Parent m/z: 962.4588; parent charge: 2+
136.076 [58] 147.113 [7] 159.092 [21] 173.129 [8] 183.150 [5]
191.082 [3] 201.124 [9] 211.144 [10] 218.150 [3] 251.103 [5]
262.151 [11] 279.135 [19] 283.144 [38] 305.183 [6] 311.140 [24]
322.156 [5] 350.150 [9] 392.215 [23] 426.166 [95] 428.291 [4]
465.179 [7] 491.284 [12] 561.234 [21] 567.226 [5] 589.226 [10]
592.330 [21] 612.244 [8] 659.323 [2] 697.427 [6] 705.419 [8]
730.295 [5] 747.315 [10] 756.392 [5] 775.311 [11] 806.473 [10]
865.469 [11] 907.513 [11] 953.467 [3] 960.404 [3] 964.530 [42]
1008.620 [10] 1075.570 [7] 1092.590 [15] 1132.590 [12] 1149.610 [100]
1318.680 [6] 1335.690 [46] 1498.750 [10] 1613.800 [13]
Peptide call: YFDYWGQGTTITVSSAK
Chance of being right: 80%
Close rivals: YFDYWGQGTTLTVSSAK [20%]
The I/L forms fit the peaks equally well.
Measured neutral mass: 1922.903 Da
Marked peaks, assuming the first: 136.076 -> immonium Y, 147.113 -> y1, 159.092 -> immonium W, 201.124 -> y2-NH3, 218.150 -> y2, 283.144 -> a2, 305.183 -> y3, 311.140 -> b2, 322.156 -> int(YW-CO), 350.150 -> int(YW), 392.215 -> y4, 426.166 -> b3, 465.179 -> int(DYW), 491.284 -> y5, 561.234 -> a4, 589.226 -> b4, 592.330 -> y6, 612.244 -> int(FDYW), 705.419 -> y7, 747.315 -> a5, 775.311 -> b5, 806.473 -> y8, 907.513 -> y9, 953.467 -> parent-H2O++, 964.530 -> y10, 1075.570 -> y11-NH3, 1092.590 -> y11, 1132.590 -> y12-NH3, 1149.610 -> y12, 1318.680 -> y13-NH3, 1335.690 -> y13, 1498.750 -> y14, 1613.800 -> y15

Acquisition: This sample is of Mus musculus origin. Conditions of this sample: material: brain. Peptides were generated by digestion with trypsin. Recorded on Q Exactive.